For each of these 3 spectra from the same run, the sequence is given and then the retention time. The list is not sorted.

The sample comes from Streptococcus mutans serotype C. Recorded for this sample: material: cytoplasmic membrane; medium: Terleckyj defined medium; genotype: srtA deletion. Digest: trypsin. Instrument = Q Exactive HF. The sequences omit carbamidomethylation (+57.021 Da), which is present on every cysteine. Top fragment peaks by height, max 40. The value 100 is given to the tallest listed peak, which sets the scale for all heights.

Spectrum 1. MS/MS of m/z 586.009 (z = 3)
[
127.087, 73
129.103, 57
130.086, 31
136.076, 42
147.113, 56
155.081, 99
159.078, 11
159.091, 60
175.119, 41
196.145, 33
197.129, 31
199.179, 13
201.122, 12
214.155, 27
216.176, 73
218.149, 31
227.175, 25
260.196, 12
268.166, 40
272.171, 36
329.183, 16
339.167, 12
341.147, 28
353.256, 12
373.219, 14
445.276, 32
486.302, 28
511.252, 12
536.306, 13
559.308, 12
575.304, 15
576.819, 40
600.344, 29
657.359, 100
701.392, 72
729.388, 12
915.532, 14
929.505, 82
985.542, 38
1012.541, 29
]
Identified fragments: y1 +K at 147.113; y2 +A at 218.149; y5 +GAV at 445.276; y7 +PD at 657.359; y7(2+) at 329.183; y11 at 1012.541; y12(2+) +H at 575.304; b2 +GP at 155.081; b3 +L at 268.166; b9 at 915.532; y1-18 at 129.103; y1-17 at 130.086; y2-17 at 201.122; a2 at 127.087; internal-APDG at 341.147; internal-PDGAVA at 511.252
First choice: GPLIILHGNLAPDGAVAK
ID confidence: 0.99
RT (min): 65.7

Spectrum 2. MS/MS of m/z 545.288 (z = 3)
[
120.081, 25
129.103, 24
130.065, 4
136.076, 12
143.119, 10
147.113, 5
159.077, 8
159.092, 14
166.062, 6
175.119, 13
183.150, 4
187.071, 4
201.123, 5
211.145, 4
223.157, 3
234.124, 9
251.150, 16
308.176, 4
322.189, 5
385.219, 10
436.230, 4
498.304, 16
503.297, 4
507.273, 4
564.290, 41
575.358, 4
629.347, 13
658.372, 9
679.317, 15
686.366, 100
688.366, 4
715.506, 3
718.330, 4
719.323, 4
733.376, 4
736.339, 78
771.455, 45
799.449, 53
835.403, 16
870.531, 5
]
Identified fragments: y1 +R at 175.119; y2 +F at 322.189; y3 +N at 436.230; y4 +A at 507.273; y5 +G at 564.290; y6 +N[Deamidated] at 679.317; y7 +G at 736.339; y8 +V at 835.403; b3 +RLD at 385.219; b4 +I at 498.304; b5 +M at 629.347; b6 +G at 686.366; b7 +I at 799.449; y7-17 at 719.323; a6 at 658.372; a7 at 771.455; imm F at 120.081
First choice: RLDIMGIVGN[Deamidated]GANFR
ID confidence: 0.99
RT (min): 87.8

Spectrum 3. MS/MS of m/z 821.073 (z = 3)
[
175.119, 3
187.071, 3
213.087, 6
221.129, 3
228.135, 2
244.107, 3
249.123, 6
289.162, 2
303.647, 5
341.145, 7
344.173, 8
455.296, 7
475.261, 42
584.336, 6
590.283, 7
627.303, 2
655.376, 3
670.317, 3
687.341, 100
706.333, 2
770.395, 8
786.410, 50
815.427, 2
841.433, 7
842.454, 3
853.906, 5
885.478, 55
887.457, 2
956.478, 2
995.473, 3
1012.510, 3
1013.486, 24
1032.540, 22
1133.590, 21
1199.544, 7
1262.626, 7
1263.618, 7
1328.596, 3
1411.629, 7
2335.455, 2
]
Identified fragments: y1 +R at 175.119; y3 +GG at 289.162; y5 +SV at 475.261; y6 +D at 590.283; y7 +P at 687.341; y7(2+) at 344.173; y8 +V at 786.410; y9 +V at 885.478; y10 +F at 1032.540; y11 +T at 1133.590; y12 +E at 1262.626; b3 +GAV at 228.135; b5 +KV at 455.296; b6 +E at 584.336; b7 +A at 655.376; b8 +D at 770.395; b9 +A at 841.433; b10 +N[Deamidated] at 956.478; b11 +G at 1013.486; b13 +WE at 1328.596; y7-17 at 670.317; b11-18 at 995.473; b14-18 at 1411.629; b14-18(2+) at 706.333; internal-AD at 187.071; internal-PD at 213.087; internal-TF-28 at 221.129; internal-GW at 244.107; internal-TF at 249.123
First choice: GAVKVEADAN[Deamidated]GWETFVVPDSVGGR
ID confidence: 0.98
RT (min): 89.6